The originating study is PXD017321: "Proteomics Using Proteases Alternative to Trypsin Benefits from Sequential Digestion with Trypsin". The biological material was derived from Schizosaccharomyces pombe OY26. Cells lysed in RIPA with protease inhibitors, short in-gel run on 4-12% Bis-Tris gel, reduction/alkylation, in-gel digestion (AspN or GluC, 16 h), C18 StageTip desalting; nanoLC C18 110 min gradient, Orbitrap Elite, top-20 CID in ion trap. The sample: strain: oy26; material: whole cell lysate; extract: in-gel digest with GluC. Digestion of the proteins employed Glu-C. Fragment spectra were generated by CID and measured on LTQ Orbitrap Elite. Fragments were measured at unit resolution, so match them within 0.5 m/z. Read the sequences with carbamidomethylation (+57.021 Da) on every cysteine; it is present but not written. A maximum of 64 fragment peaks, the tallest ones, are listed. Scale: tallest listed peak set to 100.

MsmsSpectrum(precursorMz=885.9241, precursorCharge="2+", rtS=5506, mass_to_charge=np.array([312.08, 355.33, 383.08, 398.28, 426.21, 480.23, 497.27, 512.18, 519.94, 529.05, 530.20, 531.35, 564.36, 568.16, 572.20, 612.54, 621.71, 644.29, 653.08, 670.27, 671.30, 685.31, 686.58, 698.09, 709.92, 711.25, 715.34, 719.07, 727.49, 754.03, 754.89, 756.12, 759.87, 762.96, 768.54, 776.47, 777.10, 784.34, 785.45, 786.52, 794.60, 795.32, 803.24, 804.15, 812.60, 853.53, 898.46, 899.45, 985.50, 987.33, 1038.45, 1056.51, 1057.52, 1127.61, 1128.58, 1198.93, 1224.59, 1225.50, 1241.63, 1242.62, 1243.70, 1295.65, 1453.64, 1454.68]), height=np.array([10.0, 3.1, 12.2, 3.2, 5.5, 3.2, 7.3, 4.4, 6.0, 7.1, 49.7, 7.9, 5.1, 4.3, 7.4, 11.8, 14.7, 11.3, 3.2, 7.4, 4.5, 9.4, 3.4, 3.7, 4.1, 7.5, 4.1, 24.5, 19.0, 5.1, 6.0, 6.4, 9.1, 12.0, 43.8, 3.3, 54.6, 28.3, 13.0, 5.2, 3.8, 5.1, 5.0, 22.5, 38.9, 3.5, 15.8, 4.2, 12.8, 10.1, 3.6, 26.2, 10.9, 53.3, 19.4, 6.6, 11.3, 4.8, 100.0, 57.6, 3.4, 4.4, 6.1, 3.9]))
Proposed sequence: RGWGDLVNSAANPDVAE
Estimated confidence: 99%
Modified residues: none
Chemical formula: C75H115N23O27
Monoisotopic mass: 1769.8333 Da
Precursor mass error: +0.2 ppm
Explained intensity: 68%
Backbone bonds with an ion: 11 of 16
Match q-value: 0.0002
Measured neutral mass: 1769.834 Da
Order not shown by the fragments: R1-D5, P13-D14
Interpreted peaks: b3-NH3 = 383.08, y5-H2O = 512.18, y5 = 530.20, y5 iso1 = 531.35, b5 = 572.20, y6 = 644.29, b6 = 685.31, y7 = 715.34, b14(2+) = 727.49, b15(2+) = 777.10, b7 = 784.34, b7 iso1 = 785.45, b16(2+) = 812.60, b8 = 898.46, b8 iso1 = 899.45, b9 = 985.50, y10 = 987.33, b10-H2O = 1038.45, b10 = 1056.51, b10 iso1 = 1057.52, b11 = 1127.61, b11 iso1 = 1128.58, b12-NH3 = 1224.59, b12-NH3 iso1 = 1225.50, b12 = 1241.63, b12 iso1 = 1242.62, b14 = 1453.64, b14 iso1 = 1454.68